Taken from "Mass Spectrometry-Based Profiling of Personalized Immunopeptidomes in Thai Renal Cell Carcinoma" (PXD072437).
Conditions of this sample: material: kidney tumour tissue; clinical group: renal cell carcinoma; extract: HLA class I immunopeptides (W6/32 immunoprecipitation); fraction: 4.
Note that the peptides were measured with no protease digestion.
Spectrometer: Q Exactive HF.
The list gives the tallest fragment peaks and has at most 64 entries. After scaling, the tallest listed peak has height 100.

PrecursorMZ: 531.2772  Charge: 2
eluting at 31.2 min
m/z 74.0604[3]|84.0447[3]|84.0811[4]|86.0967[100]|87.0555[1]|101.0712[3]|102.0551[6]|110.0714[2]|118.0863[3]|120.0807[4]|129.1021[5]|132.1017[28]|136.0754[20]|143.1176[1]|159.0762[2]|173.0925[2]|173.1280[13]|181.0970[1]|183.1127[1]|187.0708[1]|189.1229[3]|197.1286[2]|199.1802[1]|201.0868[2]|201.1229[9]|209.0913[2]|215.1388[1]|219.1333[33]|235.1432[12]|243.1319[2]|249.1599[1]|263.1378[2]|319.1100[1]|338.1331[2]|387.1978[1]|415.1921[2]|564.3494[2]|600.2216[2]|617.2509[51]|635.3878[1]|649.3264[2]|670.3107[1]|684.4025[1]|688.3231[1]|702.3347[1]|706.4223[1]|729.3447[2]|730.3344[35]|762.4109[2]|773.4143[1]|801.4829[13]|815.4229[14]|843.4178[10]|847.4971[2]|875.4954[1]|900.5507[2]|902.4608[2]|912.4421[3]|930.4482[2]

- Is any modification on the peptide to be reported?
  None.

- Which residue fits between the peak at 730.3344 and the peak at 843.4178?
  The gap equals 113.0834 and corresponds to leucine or isoleucine (L/I), which has a residue mass of 113.0841.

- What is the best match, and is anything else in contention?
  REESDIISL, 99%

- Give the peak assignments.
  y(1) 132.1017
y(2) 219.1333
b(3) 415.1921
b(5) 617.2509
b(6) 730.3344
b(7) 843.4178
b(8) 930.4482
y(2)-H2O 201.1229
b(5)-NH3 600.2216
b(8)-H2O 912.4421
a(3) 387.1978
a(6) 702.3347
a(7) 815.4229
a(8) 902.4608
imm E-H2O 84.0447
imm L/I 86.0967
imm E 102.0551